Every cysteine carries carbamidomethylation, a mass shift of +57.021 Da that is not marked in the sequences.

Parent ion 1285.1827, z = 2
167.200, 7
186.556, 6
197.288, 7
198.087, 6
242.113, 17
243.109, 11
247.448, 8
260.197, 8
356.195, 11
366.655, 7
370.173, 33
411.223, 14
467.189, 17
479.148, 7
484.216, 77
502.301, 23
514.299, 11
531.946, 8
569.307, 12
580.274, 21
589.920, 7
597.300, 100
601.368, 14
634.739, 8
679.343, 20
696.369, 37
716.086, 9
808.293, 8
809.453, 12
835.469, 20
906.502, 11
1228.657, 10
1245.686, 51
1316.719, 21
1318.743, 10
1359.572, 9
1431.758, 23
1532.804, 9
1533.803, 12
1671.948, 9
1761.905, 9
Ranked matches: {"[Delta:H(2)C(2)]-TNQNIVLDLTDAPLEASFVNQIK": "very likely, 85%"}
Mods: an acetaldehyde adduct on the N-terminus; Calculated monoisotopic mass: 2568.3435 Da; Intensity explained: 81%; Cleavages seen: 15 of 22; Protein match: Peptidase S8 and S53, subtilisin, kexin, sedolisin (Fjoh_2389, A5FHB0); Position in protein: 52-74; Protein's organism: Flavobacterium johnsoniae; Measured neutral mass: 2568.351 Da; Residues whose order the peaks leave open: T1-N2, D8-L9, P13-E15, S17-F18, N20-Q21, I22-K23
Matched peaks: 242.113 b2, 243.109 int(NQ), 260.197 y2, 356.195 int(QNI), 370.173 b3, 411.223 int(APLE), 467.189 b4-NH3, 484.216 b4, 502.301 y4, 569.307 a5, 580.274 b5-NH3, 597.300 b5, 601.368 y5, 679.343 b6-NH3, 696.369 b6, 809.453 b7, 835.469 y7, 906.502 y8, 1228.657 y11-NH3, 1245.686 y11, 1316.719 y12, 1431.758 y13, 1532.804 y14, 1533.803 y14 iso1

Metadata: organism=Flavobacterium johnsoniae UW101. Peptides were generated by digestion with trypsin. For these measurements the instrument was Orbitrap Fusion Lumos.